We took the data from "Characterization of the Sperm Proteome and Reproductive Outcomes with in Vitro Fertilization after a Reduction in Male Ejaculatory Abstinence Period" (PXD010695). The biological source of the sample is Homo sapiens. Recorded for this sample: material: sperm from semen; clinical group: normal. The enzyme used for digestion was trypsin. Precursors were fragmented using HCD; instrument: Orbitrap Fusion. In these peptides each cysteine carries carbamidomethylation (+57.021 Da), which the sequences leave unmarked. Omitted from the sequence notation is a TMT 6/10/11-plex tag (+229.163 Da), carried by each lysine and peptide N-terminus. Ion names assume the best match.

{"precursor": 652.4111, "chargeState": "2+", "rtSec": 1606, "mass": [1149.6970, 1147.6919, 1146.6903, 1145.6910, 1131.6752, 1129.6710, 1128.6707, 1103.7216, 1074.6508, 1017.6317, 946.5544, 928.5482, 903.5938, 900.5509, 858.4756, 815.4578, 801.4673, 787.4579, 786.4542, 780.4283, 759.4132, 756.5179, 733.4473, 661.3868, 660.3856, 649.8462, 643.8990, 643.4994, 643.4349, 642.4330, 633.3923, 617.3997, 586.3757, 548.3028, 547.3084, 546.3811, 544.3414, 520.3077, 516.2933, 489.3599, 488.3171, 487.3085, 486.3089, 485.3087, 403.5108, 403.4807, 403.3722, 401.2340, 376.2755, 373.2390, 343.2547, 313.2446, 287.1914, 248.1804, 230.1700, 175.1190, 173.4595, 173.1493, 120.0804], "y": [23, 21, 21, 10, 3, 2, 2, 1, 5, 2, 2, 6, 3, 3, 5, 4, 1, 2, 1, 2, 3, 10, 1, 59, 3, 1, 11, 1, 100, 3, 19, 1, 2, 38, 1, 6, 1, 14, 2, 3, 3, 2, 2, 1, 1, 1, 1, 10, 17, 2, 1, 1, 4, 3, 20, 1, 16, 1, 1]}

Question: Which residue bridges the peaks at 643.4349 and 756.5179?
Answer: The spacing of 113.0830 matches leucine or isoleucine (L/I), whose residue mass is 113.0841.

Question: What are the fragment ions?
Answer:
mz,ion
120.0804,imm. F
230.1700,tag ion
287.1914,b(1)
373.2390,a(2)
376.2755,y(1)
401.2340,b(2)
489.3599,y(2)
520.3077,a(3)
546.3811,y(3)
548.3028,b(3)
633.3923,a(4)
643.4349,y(4)
643.8990,precursor-NH3^2+
661.3868,b(4)
756.5179,y(5)
815.4578,b(6)
900.5509,a(7)
903.5938,y(6)
928.5482,b(7)
1017.6317,y(7)

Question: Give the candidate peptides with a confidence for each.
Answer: GNFIPGLK - 0.99

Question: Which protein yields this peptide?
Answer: Pyruvate dehydrogenase E1 component subunit alpha, testis-specific form, mitochondrial (PDHA2, P29803), residues 244 to 251.

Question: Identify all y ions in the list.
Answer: y1, y2, y3, y4, y5, y6 and y7.